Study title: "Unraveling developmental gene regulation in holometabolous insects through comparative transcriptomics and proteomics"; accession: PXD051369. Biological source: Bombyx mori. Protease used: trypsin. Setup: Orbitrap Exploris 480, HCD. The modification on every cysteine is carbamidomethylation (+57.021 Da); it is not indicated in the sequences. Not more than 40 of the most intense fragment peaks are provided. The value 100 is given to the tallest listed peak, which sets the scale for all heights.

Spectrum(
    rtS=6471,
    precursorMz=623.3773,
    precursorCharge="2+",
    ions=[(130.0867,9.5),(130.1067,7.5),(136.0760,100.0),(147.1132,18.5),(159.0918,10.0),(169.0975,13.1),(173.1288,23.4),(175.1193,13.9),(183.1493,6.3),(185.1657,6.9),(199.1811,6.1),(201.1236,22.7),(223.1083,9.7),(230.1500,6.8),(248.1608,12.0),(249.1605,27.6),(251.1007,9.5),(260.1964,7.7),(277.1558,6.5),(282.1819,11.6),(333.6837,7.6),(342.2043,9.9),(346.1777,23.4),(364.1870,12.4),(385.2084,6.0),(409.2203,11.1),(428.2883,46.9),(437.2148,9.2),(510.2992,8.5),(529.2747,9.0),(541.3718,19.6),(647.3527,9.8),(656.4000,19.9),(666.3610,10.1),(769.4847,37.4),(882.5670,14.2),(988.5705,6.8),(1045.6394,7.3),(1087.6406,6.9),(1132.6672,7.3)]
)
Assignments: 147.11 is y1, 260.20 is y2, 428.29 is y4, 541.37 is y5, 656.40 is y6, 769.48 is y7, 882.57 is y8, 1045.64 is y9, 1132.67 is y10, 201.12 is b2, 364.19 is b3, 130.09 is y1-NH3, 346.18 is b3-H2O, 173.13 is a2, 169.10 is int PA, 249.16 is int YI-CO, 277.16 is int YI, 282.18 is int LPA, 342.20 is int IID, 136.08 is Imm-Y
ID: ISYIIDLPAIK [0.99]
Modifications: none
Formula: C60H100N12O16
Precursor error: +1.6 ppm
Matched intensity: 72%
Organism: Bombyx mori
Neutral mass: 1244.740 Da